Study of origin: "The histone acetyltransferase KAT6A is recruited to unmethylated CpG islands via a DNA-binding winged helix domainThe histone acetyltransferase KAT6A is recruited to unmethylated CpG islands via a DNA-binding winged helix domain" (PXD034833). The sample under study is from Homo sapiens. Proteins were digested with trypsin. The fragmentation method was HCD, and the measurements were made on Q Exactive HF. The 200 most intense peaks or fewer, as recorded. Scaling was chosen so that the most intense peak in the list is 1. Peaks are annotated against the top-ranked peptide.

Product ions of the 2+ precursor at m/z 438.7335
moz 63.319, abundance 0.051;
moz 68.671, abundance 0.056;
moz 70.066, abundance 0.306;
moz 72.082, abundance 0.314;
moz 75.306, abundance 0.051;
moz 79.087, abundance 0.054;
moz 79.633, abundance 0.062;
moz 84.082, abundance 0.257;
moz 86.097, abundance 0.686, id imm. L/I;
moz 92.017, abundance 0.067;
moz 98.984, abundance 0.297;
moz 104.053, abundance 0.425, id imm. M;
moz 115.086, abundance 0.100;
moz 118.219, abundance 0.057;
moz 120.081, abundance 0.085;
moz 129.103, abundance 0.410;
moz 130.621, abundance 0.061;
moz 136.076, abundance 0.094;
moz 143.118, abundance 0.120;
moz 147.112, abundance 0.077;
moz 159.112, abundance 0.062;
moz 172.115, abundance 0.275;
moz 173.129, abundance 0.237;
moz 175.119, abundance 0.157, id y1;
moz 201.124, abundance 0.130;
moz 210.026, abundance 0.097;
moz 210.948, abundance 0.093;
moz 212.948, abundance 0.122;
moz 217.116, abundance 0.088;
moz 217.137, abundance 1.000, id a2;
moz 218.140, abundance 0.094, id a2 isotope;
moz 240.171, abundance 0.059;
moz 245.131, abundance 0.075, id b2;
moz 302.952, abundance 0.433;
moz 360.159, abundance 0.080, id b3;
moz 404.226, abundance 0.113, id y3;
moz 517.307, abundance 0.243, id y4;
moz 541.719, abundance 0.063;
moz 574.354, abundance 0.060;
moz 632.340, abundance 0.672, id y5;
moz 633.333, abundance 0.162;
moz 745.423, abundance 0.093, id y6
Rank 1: MIDIQTR
Certainty: 99%
Alternative assignments: nothing close
Chemical formula: C36H65N11O12S
Precursor error: -1.2 ppm
Source protein: 18S rRNA (guanine-N(7))-methyltransferase (BUD23, O43709)
Order taken from the database: Q5-T6